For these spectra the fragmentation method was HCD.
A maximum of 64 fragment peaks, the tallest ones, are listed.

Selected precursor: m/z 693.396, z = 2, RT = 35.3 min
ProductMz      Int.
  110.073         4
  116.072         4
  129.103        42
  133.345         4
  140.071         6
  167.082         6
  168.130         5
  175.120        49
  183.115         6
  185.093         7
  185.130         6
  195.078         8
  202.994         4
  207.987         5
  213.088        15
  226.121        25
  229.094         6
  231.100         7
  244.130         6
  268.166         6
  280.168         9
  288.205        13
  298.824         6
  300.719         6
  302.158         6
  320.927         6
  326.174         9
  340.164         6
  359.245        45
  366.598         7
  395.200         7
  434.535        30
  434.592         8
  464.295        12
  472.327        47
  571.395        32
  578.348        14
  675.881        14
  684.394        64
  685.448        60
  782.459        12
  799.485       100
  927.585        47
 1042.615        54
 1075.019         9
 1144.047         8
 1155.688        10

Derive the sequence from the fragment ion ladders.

The precursor appears at m/z 693.396 with charge 2+; its neutral mass is 1384.777 Da.

The y-ion series, read from the C-terminus, with a start of 19.018 (water plus a proton):
y1 175.120: +156.102 = R
y2 288.205: +113.085 = L/I
y3 359.245: +71.040 = A
y4 472.327: +113.082 = L/I
y5 571.395: +99.068 = V
y6 685.448: +114.053 = N
y7 799.485: +114.037 = N
y8 927.585: +128.100 = K
y9 1042.615: +115.030 = D
y10 1155.688: +113.073 = L/I
End of the y ladder to MH+: 230.10 = possibly E + T, or M + V

Combined: <230.10>LDKNNVLALR. These steps give only the mass of each gap. Mass does not tell L from I, so L stands for either.

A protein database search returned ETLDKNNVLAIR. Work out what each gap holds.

- ET: calculated 230.090, observed 230.10
The whole peptide comes to 1384.767 Da, against 1384.777 measured.

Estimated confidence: very strong, 99%
Fragment assignments:
m/z 175.120: y1
m/z 288.205: y2
m/z 359.245: y3
m/z 472.327: y4
m/z 571.395: y5
m/z 685.448: y6
m/z 799.485: y7
m/z 927.585: y8
m/z 464.295: y8++
m/z 1042.615: y9
m/z 1155.688: y10
m/z 578.348: y10++
m/z 231.100: b2
m/z 782.459: y7-NH3
m/z 213.088: b2-H2O
m/z 326.174: b3-H2O
m/z 684.394: precursor-H2O++
m/z 185.130: internal LA
m/z 229.094: internal NN
m/z 244.130: internal DK